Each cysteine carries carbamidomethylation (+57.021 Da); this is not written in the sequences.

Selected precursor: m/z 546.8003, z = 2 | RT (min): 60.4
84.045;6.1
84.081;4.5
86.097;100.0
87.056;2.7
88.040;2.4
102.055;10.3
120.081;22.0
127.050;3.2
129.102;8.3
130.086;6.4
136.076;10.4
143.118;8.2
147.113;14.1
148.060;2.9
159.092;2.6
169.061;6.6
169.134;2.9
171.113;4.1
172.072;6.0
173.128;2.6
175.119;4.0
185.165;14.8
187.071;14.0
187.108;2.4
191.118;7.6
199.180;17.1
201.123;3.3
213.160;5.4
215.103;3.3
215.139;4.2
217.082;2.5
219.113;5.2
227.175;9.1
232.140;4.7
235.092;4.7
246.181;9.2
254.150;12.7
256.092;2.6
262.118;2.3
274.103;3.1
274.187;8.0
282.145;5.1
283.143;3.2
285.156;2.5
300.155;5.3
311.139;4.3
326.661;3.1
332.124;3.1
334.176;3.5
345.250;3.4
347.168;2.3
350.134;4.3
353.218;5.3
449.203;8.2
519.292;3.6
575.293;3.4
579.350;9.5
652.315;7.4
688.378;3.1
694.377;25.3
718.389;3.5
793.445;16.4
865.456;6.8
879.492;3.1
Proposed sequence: EGIVDSFVVK (99%)
Intensity explained: 65%
Bond coverage: 7 of 9
Source protein: Glycylpeptide N-tetradecanoyltransferase (PLOB_00037366, A0ABN8P5J3)
Residues: 403-412
Organism: Porites lobata
Measured neutral mass: 1091.586 Da
Residues whose order the peaks leave open: E1-G2, S6-F7
Explained peaks:
84.045;6.1 E-18 immonium
84.081;4.5 K-17 immonium
86.097;100.0 L/I immonium
87.056;2.7 ?
88.040;2.4 D immonium
102.055;10.3 a(1)
120.081;22.0 F immonium
127.050;3.2 ?
129.102;8.3 y(1)-18
130.086;6.4 y(1)-17
136.076;10.4 ?
143.118;8.2 int GI-28
147.113;14.1 y(1)
148.060;2.9 ?
159.092;2.6 ?
169.061;6.6 b(2)-18
169.134;2.9 ?
171.113;4.1 int GI
172.072;6.0 ?
173.128;2.6 ?
175.119;4.0 ?
185.165;14.8 int IV-28
187.071;14.0 b(2)
187.108;2.4 int VD-28
191.118;7.6 ?
199.180;17.1 ?
201.123;3.3 ?
213.160;5.4 int IV
215.103;3.3 int VD
215.139;4.2 ?
217.082;2.5 ?
219.113;5.2 ?
227.175;9.1 ?
232.140;4.7 ?
235.092;4.7 ?
246.181;9.2 y(2)
254.150;12.7 ?
256.092;2.6 ?
262.118;2.3 ?
274.103;3.1 ?
274.187;8.0 ?
282.145;5.1 b(3)-18
283.143;3.2 ?
285.156;2.5 ?
300.155;5.3 b(3)
311.139;4.3 ?
326.661;3.1 ?
332.124;3.1 int DSF-18
334.176;3.5 int SFV
345.250;3.4 y(3)
347.168;2.3 ?
350.134;4.3 int DSF
353.218;5.3 ?
449.203;8.2 int VDSF
519.292;3.6 ?
575.293;3.4 ?
579.350;9.5 y(5)
652.315;7.4 ?
688.378;3.1 ?
694.377;25.3 y(6)
718.389;3.5 ?
793.445;16.4 y(7)
865.456;6.8 ?
879.492;3.1 ?

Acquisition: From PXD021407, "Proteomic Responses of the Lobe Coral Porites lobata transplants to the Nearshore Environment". Source organism: Porites lobata. Recorded for this sample: material: coral fragment; extract: host S9 post-mitochondrial protein fraction, tryptic digest. Cleaved with trypsin. Data were collected with HCD fragmentation on Q Exactive.